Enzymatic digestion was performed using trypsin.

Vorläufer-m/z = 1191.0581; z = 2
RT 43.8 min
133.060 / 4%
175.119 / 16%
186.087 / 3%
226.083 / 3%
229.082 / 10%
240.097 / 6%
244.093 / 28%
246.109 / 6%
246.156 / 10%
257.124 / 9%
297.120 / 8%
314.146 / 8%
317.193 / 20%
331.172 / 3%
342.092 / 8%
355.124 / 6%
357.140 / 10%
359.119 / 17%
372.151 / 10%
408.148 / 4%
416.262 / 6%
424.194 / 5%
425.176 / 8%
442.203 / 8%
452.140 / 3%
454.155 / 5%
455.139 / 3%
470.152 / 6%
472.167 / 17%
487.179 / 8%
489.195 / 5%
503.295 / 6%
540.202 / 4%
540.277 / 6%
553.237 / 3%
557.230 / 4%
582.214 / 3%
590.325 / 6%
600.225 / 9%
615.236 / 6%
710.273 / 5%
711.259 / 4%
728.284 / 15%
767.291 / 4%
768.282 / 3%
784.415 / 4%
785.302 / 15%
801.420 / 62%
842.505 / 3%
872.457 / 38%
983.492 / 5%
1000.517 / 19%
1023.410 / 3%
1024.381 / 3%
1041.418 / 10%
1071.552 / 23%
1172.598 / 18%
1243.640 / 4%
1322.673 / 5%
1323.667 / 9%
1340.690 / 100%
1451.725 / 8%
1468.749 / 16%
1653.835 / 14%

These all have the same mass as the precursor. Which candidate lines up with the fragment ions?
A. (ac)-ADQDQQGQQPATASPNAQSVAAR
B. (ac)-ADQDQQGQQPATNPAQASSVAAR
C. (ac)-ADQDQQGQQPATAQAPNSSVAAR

C

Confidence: firm
Fragment assignments: 175.119 is y1 | 246.156 is y2 | 317.193 is y3 | 416.262 is y4 | 503.295 is y5 | 590.325 is y6 | 801.420 is y8 | 872.457 is y9 | 1000.517 is y10 | 1071.552 is y11 | 1172.598 is y12 | 1243.640 is y13 | 1340.690 is y14 | 1468.749 is y15 | 1653.835 is y17 | 229.082 is b2 | 357.140 is b3 | 472.167 is b4 | 600.225 is b5 | 728.284 is b6 | 785.302 is b7 | 1041.418 is b9 | 983.492 is y10-NH3 | 1322.673 is y14-H2O | 1323.667 is y14-NH3 | 1451.725 is y15-NH3 | 454.155 is b4-H2O | 455.139 is b4-NH3 | 582.214 is b5-H2O | 710.273 is b6-H2O | 711.259 is b6-NH3 | 767.291 is b7-H2O | 768.282 is b7-NH3 | 1023.410 is b9-H2O | 186.087 is internal-QG | 244.093 is internal-DQ | 257.124 is internal-QQ | 314.146 is internal-QQG | 359.119 is internal-DQD | 372.151 is internal-QDQ | 442.203 is internal-QQGQ | 487.179 is internal-DQDQ | 540.277 is internal-PATAQA